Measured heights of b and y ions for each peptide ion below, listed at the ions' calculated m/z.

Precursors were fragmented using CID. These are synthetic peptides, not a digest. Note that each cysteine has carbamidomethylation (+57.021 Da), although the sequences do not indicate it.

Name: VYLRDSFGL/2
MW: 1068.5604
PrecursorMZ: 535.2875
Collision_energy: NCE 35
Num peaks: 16
189.123 18 y2
263.139 30 b2
336.192 9 y3
376.223 5 b3
404.222 3 y7++
423.224 2 y4
441.229 2 b7++
469.740 14 b8++
485.753 8 y8++
647.351 5 b5
694.352 24 y6
734.383 16 b6
807.436 100 y7
881.452 57 b7
938.473 22 b8
970.499 9 y8

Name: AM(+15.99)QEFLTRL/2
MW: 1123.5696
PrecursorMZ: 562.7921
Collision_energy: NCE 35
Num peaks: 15
219.080 9 b2
288.203 14 y2
347.138 5 b3
389.251 25 y3
453.756 4 y7++
476.181 12 b4
497.245 100 b8++
502.335 17 y4
527.273 7 y8++
623.249 7 b5
649.403 22 y5
736.333 11 b6
778.446 14 y6
837.381 7 b7
906.504 41 y7

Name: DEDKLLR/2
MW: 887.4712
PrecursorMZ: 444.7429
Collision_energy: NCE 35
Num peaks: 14
175.119 16 y1
245.077 25 b2
265.195 16 y4++
288.203 36 y2
322.708 100 y5++
357.687 2 b6++
360.104 15 b3
387.229 59 y6++
401.287 71 y3
488.199 5 b4
529.382 48 y4
601.283 9 b5
644.409 69 y5
714.367 9 b6

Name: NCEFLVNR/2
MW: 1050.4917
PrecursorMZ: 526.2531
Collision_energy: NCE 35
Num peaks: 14
175.119 4 y1
275.081 51 b2
289.162 36 y2
388.230 43 y3
389.216 7 y6++
404.123 26 b3
469.232 30 y7++
501.314 40 y4
551.192 17 b4
648.383 63 y5
664.276 20 b5
763.344 19 b6
777.425 100 y6
877.387 3 b7

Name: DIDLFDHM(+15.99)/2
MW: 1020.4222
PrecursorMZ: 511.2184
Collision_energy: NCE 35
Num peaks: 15
166.053 8 y1
229.118 51 b2
303.112 8 y2
344.145 53 b3
397.163 10 y6++
418.139 39 y3
428.695 4 b7++
453.705 6 y7++
457.229 53 b4
565.208 80 y4
604.298 18 b5
678.292 22 y5
719.325 6 b6
793.319 100 y6
856.384 6 b7